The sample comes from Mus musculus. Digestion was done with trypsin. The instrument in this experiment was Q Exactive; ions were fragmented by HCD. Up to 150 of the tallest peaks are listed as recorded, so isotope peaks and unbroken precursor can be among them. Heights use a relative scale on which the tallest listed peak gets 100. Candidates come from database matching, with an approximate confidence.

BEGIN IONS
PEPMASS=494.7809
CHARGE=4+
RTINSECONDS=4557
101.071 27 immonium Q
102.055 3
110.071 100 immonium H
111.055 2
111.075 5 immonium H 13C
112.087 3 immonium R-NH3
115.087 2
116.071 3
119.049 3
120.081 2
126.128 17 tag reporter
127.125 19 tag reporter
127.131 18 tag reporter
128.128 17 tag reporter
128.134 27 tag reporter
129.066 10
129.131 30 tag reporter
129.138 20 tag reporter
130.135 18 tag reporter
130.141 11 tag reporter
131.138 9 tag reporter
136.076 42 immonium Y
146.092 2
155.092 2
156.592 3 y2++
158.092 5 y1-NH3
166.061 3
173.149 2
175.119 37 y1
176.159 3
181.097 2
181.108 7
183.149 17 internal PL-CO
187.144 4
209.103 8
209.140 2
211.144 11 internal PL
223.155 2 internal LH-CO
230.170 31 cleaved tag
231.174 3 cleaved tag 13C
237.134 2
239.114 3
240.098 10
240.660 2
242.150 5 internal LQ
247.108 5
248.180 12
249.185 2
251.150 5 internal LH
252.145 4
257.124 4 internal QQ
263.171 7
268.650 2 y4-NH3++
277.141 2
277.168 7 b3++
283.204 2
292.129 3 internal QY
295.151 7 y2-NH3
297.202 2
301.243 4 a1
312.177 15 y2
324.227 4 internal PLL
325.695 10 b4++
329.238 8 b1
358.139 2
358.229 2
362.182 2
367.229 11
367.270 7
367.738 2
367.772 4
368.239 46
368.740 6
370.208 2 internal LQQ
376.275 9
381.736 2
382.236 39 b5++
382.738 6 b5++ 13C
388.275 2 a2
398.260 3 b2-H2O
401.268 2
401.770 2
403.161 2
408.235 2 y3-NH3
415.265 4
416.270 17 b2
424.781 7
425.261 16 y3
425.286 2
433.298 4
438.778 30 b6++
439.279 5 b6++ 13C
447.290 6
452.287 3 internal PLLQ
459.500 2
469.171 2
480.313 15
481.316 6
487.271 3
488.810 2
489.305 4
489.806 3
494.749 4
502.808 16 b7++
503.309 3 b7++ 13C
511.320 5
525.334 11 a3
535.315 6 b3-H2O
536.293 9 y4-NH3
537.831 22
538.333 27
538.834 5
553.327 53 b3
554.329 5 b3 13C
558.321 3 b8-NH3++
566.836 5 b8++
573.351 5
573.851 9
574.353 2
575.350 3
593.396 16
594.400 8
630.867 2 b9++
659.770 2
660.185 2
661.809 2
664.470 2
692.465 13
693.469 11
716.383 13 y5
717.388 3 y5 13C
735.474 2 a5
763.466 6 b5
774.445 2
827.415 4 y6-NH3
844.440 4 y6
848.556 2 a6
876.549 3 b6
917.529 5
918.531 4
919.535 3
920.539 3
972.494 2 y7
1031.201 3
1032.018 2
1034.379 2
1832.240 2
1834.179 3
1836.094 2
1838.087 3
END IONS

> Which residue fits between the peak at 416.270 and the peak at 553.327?
The gap is 137.057, which matches histidine (H), residue mass 137.059.

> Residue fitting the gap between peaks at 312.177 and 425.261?
gap=113.084; residue=leucine or isoleucine (L/I); residue mass=113.084

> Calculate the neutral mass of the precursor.
1975.094 Da, the result of (m/z minus 1.00728) times 4.

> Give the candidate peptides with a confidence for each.
[TMT6plex]-VSHPLLQQQYQLHR (99%)

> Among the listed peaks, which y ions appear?
y1, y2, y3, y5, y6 and y7.

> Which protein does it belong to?
Protein mono-ADP-ribosyltransferase PARP10 (Parp10, Q8CIE4), residues 805 to 818.

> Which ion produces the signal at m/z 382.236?
Identity of m/z 382.236: b5++ - the first 5 residues (VSHPL), charge 2+.

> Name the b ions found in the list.
b1, b2, b3, b4, b5, b6, b7, b8 and b9.